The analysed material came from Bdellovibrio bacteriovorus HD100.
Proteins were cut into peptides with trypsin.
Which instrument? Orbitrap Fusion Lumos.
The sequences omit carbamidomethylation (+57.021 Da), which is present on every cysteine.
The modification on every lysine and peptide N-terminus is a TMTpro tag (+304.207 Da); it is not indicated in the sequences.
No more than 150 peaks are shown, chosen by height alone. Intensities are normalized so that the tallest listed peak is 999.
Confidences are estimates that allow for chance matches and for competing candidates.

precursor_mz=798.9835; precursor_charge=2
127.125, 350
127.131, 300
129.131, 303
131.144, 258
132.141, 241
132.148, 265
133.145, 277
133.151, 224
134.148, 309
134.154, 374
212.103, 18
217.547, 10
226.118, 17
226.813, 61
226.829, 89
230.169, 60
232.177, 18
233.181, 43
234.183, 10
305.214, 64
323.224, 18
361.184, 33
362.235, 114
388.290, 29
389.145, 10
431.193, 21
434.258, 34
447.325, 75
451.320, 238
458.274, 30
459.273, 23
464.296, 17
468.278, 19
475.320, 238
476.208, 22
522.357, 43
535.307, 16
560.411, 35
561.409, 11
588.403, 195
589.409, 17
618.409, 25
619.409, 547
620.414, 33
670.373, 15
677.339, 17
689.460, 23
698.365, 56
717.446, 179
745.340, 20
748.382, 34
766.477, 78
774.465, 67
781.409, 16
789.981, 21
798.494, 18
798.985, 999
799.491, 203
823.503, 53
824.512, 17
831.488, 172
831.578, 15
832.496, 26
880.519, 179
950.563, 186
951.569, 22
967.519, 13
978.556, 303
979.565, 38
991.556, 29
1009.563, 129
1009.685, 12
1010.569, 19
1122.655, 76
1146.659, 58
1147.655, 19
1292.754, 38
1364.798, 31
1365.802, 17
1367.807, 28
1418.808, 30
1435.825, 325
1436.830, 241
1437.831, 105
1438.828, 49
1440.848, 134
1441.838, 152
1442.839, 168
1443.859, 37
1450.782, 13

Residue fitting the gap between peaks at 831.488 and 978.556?
The separation is 147.068, consistent with phenylalanine (F) at residue mass 147.068.

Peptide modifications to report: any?
Nope.

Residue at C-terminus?
Lysine, written K.

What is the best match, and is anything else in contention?
GLIEGGFPAK [99%]

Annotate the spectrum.
y1 451.32, y2 522.36, y3 619.41, y4 766.48, y5 823.50, y6 880.52, y7 1009.56, y8 1122.66, b1 362.24, b2 475.32, b3 588.40, b4 717.45, b5 774.47, b6 831.49, b7 978.56, y7-H2O 991.56, a2 447.33, a3 560.41, a7 950.56, p-H2O++ 789.98, p++ 798.99, whole tag 305.21, tag reporter 127.13, tag reporter 127.13, tag reporter 129.13, tag reporter 131.14, tag reporter 132.14, tag reporter 132.15, tag reporter 133.15, tag reporter 133.15, tag reporter 134.15, tag reporter 134.15, b3 13C 589.41, y3 13C 620.41, p++ 13C 799.49, y5 13C 824.51, b6 13C 832.50, a7 13C 951.57, b7 13C 979.57, y7 13C 1010.57

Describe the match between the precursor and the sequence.
theoretical_mz=798.9839; error=-0.5 ppm.